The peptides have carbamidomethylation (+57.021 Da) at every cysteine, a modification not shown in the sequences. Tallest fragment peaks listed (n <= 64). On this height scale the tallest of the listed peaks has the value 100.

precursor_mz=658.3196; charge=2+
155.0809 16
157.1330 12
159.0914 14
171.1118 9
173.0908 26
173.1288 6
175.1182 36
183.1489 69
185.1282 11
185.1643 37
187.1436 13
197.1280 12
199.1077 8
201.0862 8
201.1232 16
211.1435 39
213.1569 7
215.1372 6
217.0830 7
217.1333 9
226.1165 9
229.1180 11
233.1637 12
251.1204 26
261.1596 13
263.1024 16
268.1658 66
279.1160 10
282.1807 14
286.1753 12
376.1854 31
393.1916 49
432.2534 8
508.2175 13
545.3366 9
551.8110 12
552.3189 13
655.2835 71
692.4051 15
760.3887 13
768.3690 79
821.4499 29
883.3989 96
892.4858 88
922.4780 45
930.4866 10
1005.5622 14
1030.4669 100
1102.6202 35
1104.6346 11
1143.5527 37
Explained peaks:
  175.1182 y1
  393.1916 y3
  508.2175 y4
  655.2835 y5
  768.3690 y6
  883.3989 y7
  1030.4669 y8
  1143.5527 y9
  173.0908 b2
  286.1753 b3
  155.0809 b2-18
  268.1658 b3-18
  187.1436 TL-28 internal
  197.1280 TL-18 internal
  201.1232 DL-28 internal
  215.1372 TL internal
  229.1180 DL internal
  233.1637 LF-28 internal
  261.1596 LF internal
  263.1024 FD internal
  376.1854 LFD internal
Matches:
1. ATLFDLFDMSR (confidence 99%)
PTMs: none
Cleavages seen: 8 of 10
Species: Ruegeria pomeroyi
Order not fixed by the main ion series: A1-T2, M9-S10

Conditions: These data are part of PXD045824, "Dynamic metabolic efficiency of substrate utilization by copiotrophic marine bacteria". Organisms in this study: Alteromonas macleodii and Ruegeria pomeroyi DSS-3. Experimental condition: strain: DSS-3; material: cells; medium: acetate. Digested with trypsin. Which instrument? Orbitrap Fusion.